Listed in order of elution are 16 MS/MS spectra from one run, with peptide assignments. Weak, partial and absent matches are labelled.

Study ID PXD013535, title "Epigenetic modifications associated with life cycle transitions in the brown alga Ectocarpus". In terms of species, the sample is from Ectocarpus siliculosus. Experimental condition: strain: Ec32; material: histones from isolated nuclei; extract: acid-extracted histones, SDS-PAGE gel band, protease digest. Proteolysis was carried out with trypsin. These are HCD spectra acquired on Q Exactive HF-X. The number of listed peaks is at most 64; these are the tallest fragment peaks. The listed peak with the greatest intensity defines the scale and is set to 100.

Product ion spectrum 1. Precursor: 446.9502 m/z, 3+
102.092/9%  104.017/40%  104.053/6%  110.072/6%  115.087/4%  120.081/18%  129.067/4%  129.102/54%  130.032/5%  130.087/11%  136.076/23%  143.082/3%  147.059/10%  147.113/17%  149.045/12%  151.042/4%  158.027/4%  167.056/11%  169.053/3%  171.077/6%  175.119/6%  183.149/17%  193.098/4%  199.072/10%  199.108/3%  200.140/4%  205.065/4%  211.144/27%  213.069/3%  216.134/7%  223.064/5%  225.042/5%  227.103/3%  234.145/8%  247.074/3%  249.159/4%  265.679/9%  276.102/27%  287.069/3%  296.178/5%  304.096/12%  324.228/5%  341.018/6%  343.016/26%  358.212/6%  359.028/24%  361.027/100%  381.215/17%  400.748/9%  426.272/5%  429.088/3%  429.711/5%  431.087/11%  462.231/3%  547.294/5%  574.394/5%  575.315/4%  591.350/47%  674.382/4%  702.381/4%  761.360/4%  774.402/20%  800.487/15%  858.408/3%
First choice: SKPIIPESVLKK (leaning, 80%); anything else (doubtful, 20%)
Annotated peaks: 129.102 -> y1-H2O, 130.087 -> y1-NH3, 147.113 -> y1, 199.108 -> b2-NH3, 216.134 -> b2, 400.748 -> y7^2+, 426.272 -> b4, 574.394 -> y5, 800.487 -> y7

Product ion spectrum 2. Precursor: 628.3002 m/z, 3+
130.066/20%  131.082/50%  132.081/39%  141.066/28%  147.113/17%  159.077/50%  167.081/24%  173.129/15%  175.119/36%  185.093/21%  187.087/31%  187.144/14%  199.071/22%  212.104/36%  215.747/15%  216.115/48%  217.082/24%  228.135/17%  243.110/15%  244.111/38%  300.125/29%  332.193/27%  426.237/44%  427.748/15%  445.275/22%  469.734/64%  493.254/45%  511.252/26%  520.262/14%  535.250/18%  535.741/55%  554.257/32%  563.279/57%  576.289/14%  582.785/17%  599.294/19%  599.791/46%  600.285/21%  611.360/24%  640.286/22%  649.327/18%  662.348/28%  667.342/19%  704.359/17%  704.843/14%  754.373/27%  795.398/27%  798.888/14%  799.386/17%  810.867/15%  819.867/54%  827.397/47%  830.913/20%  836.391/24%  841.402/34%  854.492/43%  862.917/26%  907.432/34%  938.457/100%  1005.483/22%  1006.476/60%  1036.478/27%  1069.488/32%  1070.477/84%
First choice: ASAGGNQVKPGFQ(deam)M(ox)GGGFR (fairly confident, 85%); anything else (doubtful, 15%)
Error: -0.2 ppm
Backbone bonds with an ion: 9 of 18
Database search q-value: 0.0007
Annotated peaks: 131.082 -> a2, 141.066 -> b2-H2O, 159.077 -> b2, 175.119 -> y1, 212.104 -> b3-H2O, 493.254 -> y5, 535.741 -> y10^2+, 576.289 -> y6-CH4SO, 599.791 -> y11^2+, 640.286 -> y6, 649.327 -> y12^2+, 704.843 -> y13-NH3^2+, 795.398 -> y16-CH4SO^2+, 798.888 -> y15^2+, 799.386 -> y15^2+ isotope, 827.397 -> y16^2+, 830.913 -> y17-CH4SO^2+, 862.917 -> y17^2+, 1006.476 -> y10-CH4SO, 1070.477 -> y10

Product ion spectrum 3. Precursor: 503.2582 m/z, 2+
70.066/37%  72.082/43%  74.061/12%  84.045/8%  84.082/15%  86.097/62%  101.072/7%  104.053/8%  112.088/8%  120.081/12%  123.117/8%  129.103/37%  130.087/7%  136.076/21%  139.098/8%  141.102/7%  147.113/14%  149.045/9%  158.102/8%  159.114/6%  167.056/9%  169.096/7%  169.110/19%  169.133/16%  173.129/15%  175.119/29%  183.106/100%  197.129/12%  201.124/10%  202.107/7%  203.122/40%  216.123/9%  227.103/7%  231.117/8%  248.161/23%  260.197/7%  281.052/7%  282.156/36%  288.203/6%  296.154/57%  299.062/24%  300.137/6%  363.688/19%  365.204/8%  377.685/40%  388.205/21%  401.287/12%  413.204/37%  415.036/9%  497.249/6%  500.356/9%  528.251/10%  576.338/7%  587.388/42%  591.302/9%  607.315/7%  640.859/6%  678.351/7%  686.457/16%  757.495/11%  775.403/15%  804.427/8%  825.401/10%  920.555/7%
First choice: MVPAMIDTK (leaning, 80%); anything else (doubtful, 20%)
Annotated peaks: 70.066 -> immonium P, 72.082 -> immonium V, 74.061 -> immonium T, 84.082 -> immonium K-NH3, 86.097 -> immonium L/I, 104.053 -> immonium M, 129.103 -> y1-H2O, 130.087 -> y1-NH3, 147.113 -> y1, 203.122 -> a2, 231.117 -> b2, 248.161 -> y2, 300.137 -> internal PAM, 388.205 -> y7^2+, 528.251 -> internal PAMID, 607.315 -> y5, 678.351 -> y6, 775.403 -> y7

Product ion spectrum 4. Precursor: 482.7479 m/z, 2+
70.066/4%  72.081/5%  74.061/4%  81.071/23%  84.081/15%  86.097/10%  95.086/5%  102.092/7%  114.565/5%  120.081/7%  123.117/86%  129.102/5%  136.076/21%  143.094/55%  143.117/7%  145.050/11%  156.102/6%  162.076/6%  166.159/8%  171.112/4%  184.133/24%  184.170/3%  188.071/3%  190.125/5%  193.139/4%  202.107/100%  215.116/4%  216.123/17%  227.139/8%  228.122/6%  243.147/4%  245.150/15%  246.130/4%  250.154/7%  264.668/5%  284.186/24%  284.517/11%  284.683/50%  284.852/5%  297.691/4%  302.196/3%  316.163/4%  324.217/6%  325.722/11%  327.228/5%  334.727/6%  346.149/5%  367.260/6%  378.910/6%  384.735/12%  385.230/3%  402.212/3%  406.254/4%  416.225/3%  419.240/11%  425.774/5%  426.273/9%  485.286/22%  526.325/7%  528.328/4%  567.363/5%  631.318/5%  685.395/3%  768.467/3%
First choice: no reliable match

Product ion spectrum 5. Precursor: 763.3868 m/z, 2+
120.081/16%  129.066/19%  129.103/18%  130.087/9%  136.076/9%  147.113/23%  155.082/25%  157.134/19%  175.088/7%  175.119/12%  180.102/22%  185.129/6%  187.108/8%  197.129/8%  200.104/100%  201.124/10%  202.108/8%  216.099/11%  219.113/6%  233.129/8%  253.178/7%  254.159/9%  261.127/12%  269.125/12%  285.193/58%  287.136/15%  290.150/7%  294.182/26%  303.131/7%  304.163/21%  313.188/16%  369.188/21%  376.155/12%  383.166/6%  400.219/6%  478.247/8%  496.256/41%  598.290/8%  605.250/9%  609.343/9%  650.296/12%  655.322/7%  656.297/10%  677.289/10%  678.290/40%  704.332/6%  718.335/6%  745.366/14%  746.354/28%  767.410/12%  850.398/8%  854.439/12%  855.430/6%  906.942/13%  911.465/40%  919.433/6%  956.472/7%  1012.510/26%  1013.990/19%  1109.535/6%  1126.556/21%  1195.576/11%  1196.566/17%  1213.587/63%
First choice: AGAISNTGSGTIW(ox)FK (leaning, 75%); anything else (doubtful, 25%)
Annotated peaks: 120.081 -> immonium F, 129.066 -> b2, 129.103 -> y1-H2O, 130.087 -> y1-NH3, 147.113 -> y1, 157.134 -> internal AI-CO, 185.129 -> internal AI, 200.104 -> b3, 201.124 -> internal IS, 216.099 -> internal NT, 285.193 -> a4, 294.182 -> y2, 303.131 -> internal SNT, 313.188 -> b4, 400.219 -> b5, 478.247 -> y3-H2O, 496.256 -> y3, 598.290 -> b7-NH3, 609.343 -> y4, 655.322 -> y12-NH3^2+, 767.410 -> y6, 854.439 -> y7, 911.465 -> y8, 1012.510 -> y9, 1109.535 -> y10-NH3, 1126.556 -> y10, 1195.576 -> y11-H2O, 1196.566 -> y11-NH3, 1213.587 -> y11

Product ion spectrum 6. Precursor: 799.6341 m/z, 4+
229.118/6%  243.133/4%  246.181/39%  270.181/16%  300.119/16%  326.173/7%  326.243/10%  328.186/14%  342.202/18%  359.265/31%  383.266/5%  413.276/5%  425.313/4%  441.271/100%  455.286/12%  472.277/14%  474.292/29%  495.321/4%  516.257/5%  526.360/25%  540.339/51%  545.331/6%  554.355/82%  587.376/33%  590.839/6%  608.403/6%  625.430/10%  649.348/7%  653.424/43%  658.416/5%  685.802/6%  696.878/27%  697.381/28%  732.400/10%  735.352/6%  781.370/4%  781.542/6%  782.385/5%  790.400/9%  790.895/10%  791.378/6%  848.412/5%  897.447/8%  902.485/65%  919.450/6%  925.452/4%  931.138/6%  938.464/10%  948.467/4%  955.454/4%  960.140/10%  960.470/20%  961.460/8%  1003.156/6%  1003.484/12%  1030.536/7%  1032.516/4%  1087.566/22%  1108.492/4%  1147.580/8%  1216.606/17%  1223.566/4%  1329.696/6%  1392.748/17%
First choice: TSESTSTEEK(me)TSESSFAPDSANHLIALDVK (doubtful, 15%); TSESTSTE(me)EKTSESSFAPDSANHLIALDVK (doubtful, 5%); TSESTSTEE(me)KTSESSFAPDSANHLIALDVK (doubtful, 5%); TSESTSTEEKTSE(me)SSFAPDSANHLIALDVK (doubtful, 5%); anything else (leaning, 70%)
Localization is not certain.
Annotated peaks, taking the likeliest candidate: 246.181 -> y2, 300.119 -> b3-H2O, 474.292 -> y4, 545.331 -> y5, 590.839 -> y11^2+, 658.416 -> y6, 696.878 -> y13^2+, 697.381 -> y13^2+ isotope, 732.400 -> y14^2+, 897.447 -> y25^3+, 931.138 -> y26^3+, 960.140 -> y27^3+, 960.470 -> y27^3+ isotope, 1003.156 -> y28^3+, 1003.484 -> y28^3+ isotope, 1392.748 -> y13

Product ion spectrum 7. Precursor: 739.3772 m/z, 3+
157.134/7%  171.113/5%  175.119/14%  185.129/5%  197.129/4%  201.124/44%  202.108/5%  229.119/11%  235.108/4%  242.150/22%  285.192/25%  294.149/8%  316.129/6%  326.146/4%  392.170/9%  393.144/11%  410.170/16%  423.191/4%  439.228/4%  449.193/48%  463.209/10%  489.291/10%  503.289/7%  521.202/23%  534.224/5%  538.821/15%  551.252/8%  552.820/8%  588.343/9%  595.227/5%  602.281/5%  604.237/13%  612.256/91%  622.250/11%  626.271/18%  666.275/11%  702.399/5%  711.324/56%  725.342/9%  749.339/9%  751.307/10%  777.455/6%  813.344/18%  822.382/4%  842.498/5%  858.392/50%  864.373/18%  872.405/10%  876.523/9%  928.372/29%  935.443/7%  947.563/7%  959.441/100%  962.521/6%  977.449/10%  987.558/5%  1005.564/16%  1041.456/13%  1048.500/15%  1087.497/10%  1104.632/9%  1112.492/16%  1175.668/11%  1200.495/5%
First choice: DIK(me)EKLTYVALDFDQEM(ox)K (doubtful, 35%); DIKEK(me)LTYVALDFDQEM(ox)K (doubtful, 35%); DIKE(me)KLTYVALDFDQEM(ox)K (doubtful, 15%); anything else (doubtful, 15%)
Localization is not certain.
Annotated peaks, taking the likeliest candidate: 201.124 -> a2, 229.119 -> b2, 294.149 -> y2, 423.191 -> y3, 503.289 -> b8^2+, 534.224 -> y4-NH3, 551.252 -> y4, 552.820 -> b9^2+, 588.343 -> b10^2+, 602.281 -> y5-CH4SO, 666.275 -> y5, 702.399 -> b12^2+, 813.344 -> y6, 842.498 -> b7, 864.373 -> y7-CH4SO, 928.372 -> y7, 987.558 -> b8-H2O, 1005.564 -> b8, 1041.456 -> y8, 1048.500 -> y9-CH4SO, 1104.632 -> b9, 1112.492 -> y9, 1175.668 -> b10

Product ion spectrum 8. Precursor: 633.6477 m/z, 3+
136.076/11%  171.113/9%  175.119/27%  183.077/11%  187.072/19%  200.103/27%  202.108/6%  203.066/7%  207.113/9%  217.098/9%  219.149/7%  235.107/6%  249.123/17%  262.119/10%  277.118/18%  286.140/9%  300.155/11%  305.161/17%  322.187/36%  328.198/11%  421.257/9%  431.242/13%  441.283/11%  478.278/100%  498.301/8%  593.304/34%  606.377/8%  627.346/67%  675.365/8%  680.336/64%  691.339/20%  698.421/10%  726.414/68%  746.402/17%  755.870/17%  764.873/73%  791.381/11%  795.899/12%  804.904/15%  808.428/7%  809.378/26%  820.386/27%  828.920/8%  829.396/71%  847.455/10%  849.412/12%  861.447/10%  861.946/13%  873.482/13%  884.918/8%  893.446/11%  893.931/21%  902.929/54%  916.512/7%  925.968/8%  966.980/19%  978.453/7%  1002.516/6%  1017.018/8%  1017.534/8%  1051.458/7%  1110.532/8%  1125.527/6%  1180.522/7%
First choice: FNETQFNTGIAMIHFK selected as M+1 (leaning, 65%); anything else (doubtful, 35%)
Annotated peaks: 262.119 -> b2, 431.242 -> y3, 675.365 -> y5, 746.402 -> y6, 916.512 -> y8

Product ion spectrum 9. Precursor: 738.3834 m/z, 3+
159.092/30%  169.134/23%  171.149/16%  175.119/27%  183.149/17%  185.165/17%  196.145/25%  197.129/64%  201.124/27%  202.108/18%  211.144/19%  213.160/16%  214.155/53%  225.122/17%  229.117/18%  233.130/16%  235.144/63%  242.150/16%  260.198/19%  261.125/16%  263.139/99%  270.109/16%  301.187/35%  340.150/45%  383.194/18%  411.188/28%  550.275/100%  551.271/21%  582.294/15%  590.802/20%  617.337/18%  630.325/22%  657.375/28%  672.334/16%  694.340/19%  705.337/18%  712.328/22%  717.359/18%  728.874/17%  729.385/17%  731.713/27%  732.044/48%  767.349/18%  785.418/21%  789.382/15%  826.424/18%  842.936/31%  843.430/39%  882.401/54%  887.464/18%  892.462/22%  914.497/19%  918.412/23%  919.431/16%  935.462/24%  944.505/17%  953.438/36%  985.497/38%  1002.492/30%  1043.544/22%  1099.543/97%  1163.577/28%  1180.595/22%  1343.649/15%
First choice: QIDAVDLLYHETHESSLLK selected as M+2 (confident, 99%)
Backbone bonds with an ion: 10 of 18
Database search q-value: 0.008
Annotated peaks: 214.155 -> a2, 225.122 -> b2-NH3, 242.150 -> b2, 260.198 -> y2, 340.150 -> b3-NH3, 411.188 -> b4-NH3, 582.294 -> y10-NH3^2+, 590.802 -> y10^2+, 672.334 -> y11^2+, 728.874 -> y12^2+, 731.713 -> precursor-H2O^3+, 732.044 -> precursor-NH3^3+, 785.418 -> y13^2+, 842.936 -> y14^2+, 892.462 -> y15^2+, 914.497 -> y8, 985.497 -> y17^2+, 1043.544 -> y9, 1163.577 -> y10-NH3, 1180.595 -> y10, 1343.649 -> y11

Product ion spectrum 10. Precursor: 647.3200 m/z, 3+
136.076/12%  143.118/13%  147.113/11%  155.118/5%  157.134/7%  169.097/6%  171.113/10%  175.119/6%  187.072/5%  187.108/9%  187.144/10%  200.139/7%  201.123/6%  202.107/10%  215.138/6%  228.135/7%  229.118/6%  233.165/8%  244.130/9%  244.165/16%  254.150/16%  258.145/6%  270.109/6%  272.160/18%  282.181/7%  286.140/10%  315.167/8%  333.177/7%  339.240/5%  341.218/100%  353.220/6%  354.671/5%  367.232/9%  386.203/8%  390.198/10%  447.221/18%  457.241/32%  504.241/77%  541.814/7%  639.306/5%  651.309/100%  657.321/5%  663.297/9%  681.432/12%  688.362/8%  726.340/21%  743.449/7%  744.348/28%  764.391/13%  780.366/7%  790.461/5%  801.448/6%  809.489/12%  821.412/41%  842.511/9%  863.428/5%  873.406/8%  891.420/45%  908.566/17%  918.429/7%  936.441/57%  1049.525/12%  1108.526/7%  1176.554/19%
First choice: KDAAAP(ox)SSFLDGLFGGGGEK (leaning, 75%); anything else (doubtful, 25%)
Annotated peaks: 143.118 -> internal GL-CO, 147.113 -> y1, 171.113 -> internal GL, 187.072 -> internal DA, 201.123 -> internal LD-CO, 229.118 -> internal LD, 244.130 -> b2, 258.145 -> y2-H2O, 286.140 -> internal LDG, 315.167 -> b3, 333.177 -> y3, 386.203 -> b4, 390.198 -> y4, 447.221 -> y5, 457.241 -> b5, 504.241 -> y6, 639.306 -> b7-H2O, 651.309 -> y7, 657.321 -> b7, 663.297 -> internal P(ox)SSFLD, 726.340 -> b8-H2O, 744.348 -> b8, 764.391 -> y8, 821.412 -> y9, 863.428 -> a9, 873.406 -> b9-H2O, 891.420 -> b9, 918.429 -> y10-H2O, 936.441 -> y10, 1049.525 -> y11, 1176.554 -> b12

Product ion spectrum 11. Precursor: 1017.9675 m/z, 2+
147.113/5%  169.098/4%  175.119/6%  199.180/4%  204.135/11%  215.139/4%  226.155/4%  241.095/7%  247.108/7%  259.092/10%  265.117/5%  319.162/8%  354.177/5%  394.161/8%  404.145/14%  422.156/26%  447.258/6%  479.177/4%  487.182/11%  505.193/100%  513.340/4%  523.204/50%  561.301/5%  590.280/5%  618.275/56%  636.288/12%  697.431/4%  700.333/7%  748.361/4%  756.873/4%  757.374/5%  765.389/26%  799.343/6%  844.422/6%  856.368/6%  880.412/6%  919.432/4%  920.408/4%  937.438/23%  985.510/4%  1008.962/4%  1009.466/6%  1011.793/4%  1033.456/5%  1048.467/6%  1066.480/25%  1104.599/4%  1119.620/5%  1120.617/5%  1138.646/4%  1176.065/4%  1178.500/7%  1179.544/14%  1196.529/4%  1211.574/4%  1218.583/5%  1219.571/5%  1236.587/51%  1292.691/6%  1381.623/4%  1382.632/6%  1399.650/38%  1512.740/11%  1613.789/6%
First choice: (fo)-ETYTLYGIEGDFGNKDGK (fairly confident, 90%)
Error: -0.7 ppm
Backbone bonds with an ion: 15 of 17
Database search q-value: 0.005
Annotated peaks: 147.113 -> y1, 204.135 -> y2, 215.139 -> internal TL, 247.108 -> internal TY-H2O, 259.092 -> b2, 265.117 -> internal TY, 319.162 -> y3, 394.161 -> a3, 404.145 -> b3-H2O, 422.156 -> b3, 447.258 -> y4, 505.193 -> b4-H2O, 523.204 -> b4, 561.301 -> y5, 590.280 -> y11^2+, 618.275 -> b5-H2O, 636.288 -> b5, 700.333 -> y13^2+, 748.361 -> y7-NH3, 756.873 -> y14^2+, 757.374 -> y14^2+ isotope, 765.389 -> y7, 799.343 -> b6, 856.368 -> b7, 880.412 -> y8, 919.432 -> y9-H2O, 920.408 -> y9-NH3, 937.438 -> y9, 1008.962 -> precursor-H2O^2+, 1009.466 -> precursor-NH3^2+, 1048.467 -> y10-H2O, 1066.480 -> y10, 1218.583 -> y12-H2O, 1219.571 -> y12-NH3, 1236.587 -> y12, 1381.623 -> y13-H2O, 1382.632 -> y13-NH3, 1399.650 -> y13, 1512.740 -> y14, 1613.789 -> y15

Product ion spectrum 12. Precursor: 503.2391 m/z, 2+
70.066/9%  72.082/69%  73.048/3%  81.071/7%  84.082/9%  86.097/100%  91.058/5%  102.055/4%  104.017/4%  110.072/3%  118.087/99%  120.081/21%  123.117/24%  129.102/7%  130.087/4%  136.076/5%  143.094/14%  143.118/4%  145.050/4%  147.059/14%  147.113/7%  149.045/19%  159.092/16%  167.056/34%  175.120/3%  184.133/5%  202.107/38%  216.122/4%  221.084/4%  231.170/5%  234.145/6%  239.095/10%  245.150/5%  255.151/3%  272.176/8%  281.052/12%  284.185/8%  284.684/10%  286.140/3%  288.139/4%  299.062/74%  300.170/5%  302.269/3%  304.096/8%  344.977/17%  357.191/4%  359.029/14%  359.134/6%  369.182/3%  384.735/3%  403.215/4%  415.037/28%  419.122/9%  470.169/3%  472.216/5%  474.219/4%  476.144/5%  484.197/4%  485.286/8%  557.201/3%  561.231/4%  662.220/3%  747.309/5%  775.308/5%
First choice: WLC(pam)EDGLV (fairly confident, 90%)
Error: -0.1 ppm
Backbone bonds with an ion: 5 of 7
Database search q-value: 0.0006
Annotated peaks: 72.082 -> immonium V, 86.097 -> immonium L/I, 102.055 -> immonium E, 118.087 -> y1, 159.092 -> immonium W, 231.170 -> y2, 272.176 -> a2, 286.140 -> internal DGL, 300.170 -> b2, 403.215 -> y4, 419.122 -> internal C(pam)ED, 474.219 -> b3, 476.144 -> internal C(pam)EDG, 747.309 -> a6, 775.308 -> b6

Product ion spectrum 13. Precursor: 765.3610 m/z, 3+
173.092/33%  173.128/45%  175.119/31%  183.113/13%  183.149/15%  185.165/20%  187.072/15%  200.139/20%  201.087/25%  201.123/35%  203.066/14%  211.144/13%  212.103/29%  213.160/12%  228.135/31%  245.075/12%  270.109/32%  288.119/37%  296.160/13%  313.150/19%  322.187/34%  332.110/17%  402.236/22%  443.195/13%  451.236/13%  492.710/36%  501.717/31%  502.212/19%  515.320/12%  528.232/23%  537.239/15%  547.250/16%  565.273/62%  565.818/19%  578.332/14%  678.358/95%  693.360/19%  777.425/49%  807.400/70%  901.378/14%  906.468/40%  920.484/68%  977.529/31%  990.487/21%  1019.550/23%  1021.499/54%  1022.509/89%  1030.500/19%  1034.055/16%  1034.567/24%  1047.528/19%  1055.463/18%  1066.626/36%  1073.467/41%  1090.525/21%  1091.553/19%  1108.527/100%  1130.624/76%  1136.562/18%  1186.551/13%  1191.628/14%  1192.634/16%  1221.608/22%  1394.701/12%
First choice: PNTSFSNH(ox)TALSDEVLNEFR (leaning, 70%); anything else (doubtful, 30%)
Annotated peaks: 173.092 -> internal TA, 173.128 -> internal LS-CO, 175.119 -> y1, 183.113 -> internal LS-H2O, 185.165 -> internal VL-CO, 200.139 -> internal LN-CO, 201.123 -> internal LS, 203.066 -> internal SD, 212.103 -> b2, 213.160 -> internal VL, 228.135 -> internal LN, 245.075 -> internal DE, 313.150 -> b3, 322.187 -> y2, 332.110 -> internal SDE, 492.710 -> b9-H2O^2+, 501.717 -> b9^2+, 528.232 -> b10-H2O^2+, 537.239 -> b10^2+, 547.250 -> b5, 565.273 -> y4, 678.358 -> y5, 777.425 -> y6, 901.378 -> b8, 906.468 -> y7, 1021.499 -> y8, 1055.463 -> b10-H2O, 1073.467 -> b10, 1090.525 -> y9-H2O, 1108.527 -> y9, 1186.551 -> b11, 1221.608 -> y10

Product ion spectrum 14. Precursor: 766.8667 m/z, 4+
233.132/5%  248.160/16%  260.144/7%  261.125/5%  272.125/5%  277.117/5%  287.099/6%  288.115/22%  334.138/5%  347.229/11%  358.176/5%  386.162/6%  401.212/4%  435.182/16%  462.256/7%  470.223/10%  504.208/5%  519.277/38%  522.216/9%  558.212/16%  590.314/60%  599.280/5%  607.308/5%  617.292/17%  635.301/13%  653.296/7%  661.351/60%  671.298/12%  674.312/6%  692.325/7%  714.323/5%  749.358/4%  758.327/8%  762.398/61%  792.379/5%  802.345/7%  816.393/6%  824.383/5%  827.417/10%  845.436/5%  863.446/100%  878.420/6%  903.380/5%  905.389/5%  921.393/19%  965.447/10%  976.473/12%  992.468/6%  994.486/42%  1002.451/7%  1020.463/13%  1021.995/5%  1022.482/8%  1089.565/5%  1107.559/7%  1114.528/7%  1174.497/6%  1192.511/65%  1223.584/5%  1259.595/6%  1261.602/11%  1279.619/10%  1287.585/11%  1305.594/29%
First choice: IC(pam)M(ox)LAAFGQITQHFTHWNDPSGIFDK (tentative, 40%); anything else (tentative, 60%)
Annotated peaks: 260.144 -> a2, 792.379 -> y20^3+, 816.393 -> b14-NH3^2+, 878.420 -> y8, 965.447 -> y16^2+, 992.468 -> y9, 994.486 -> a9, 1021.995 -> y17^2+, 1022.482 -> b9, 1114.528 -> y19^2+, 1223.584 -> y21^2+

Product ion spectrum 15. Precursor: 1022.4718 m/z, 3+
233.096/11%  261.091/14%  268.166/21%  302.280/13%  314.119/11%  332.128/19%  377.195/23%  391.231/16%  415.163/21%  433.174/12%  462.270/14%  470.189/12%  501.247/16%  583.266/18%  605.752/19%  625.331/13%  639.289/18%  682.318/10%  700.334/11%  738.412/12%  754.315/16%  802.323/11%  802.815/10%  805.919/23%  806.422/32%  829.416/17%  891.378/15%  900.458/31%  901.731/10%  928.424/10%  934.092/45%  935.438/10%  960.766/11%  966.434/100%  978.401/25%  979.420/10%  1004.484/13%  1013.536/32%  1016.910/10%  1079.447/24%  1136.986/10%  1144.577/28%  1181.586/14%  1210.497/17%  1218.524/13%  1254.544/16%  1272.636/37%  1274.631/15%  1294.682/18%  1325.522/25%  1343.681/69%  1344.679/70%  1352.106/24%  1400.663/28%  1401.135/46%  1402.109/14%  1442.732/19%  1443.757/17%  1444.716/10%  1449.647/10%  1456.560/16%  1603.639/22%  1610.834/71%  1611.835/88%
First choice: PAPPPVAYLQNSGGIFMDMTSHDFDMAR (fairly confident, 90%)
Error: +1.8 ppm
Backbone bonds with an ion: 15 of 27
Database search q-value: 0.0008
Annotated peaks: 268.166 -> internal PVA, 377.195 -> y3, 391.231 -> internal PPPV, 462.270 -> internal PPPVA, 605.752 -> y10^2+, 625.331 -> internal PPPVAY, 639.289 -> y5, 754.315 -> y6, 802.323 -> y13^2+, 891.378 -> y7, 934.092 -> y25^3+, 966.434 -> y26^3+, 978.401 -> y8, 1079.447 -> y9, 1136.986 -> y20^2+, 1210.497 -> y10, 1218.524 -> y21^2+, 1274.631 -> b13-H2O, 1325.522 -> y11, 1352.106 -> y24^2+, 1402.109 -> b26-NH3^2+, 1456.560 -> y12, 1603.639 -> y13

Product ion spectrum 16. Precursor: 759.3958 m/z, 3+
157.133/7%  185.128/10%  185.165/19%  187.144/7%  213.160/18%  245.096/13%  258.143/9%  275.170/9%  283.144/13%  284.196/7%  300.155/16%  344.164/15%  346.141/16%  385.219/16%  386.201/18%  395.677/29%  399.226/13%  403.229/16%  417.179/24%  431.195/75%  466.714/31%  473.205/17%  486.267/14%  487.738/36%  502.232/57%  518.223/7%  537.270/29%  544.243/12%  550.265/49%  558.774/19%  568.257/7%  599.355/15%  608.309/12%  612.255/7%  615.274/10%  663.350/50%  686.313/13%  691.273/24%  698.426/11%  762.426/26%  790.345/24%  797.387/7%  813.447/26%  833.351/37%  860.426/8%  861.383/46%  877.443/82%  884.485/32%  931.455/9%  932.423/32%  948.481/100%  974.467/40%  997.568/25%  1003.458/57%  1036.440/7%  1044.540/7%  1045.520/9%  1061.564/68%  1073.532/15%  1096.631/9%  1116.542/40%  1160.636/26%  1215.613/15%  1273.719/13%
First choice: AAPMVEAM(diox)VALVLADVLM(ox)QQK (tentative, 45%); AAPM(diox)VEAMVALVLADVLM(ox)QQK (tentative, 40%); anything else (doubtful, 15%)
Localization is not certain.
Annotated peaks, taking the likeliest candidate: 157.133 -> internal AL-CO, 185.128 -> internal AL, 185.165 -> internal LV-CO, 213.160 -> internal LV, 258.143 -> y2-NH3, 275.170 -> y2, 284.196 -> internal VAL, 300.155 -> internal VEA, 385.219 -> y3-H2O, 386.201 -> y3-NH3, 399.226 -> internal VLAD, 403.229 -> y3, 431.195 -> internal MVEA, 486.267 -> y4-CH4SO, 550.265 -> y4, 599.355 -> y5-CH4SO, 663.350 -> y5, 813.447 -> y7-CH4SO, 833.351 -> b8, 877.443 -> y7, 884.485 -> y8-CH4SO, 931.455 -> y8-NH3, 932.423 -> b9, 948.481 -> y8, 997.568 -> y9-CH4SO, 1003.458 -> b10, 1044.540 -> y9-NH3, 1061.564 -> y9, 1096.631 -> y10-CH4SO, 1116.542 -> b11, 1160.636 -> y10, 1215.613 -> b12, 1273.719 -> y11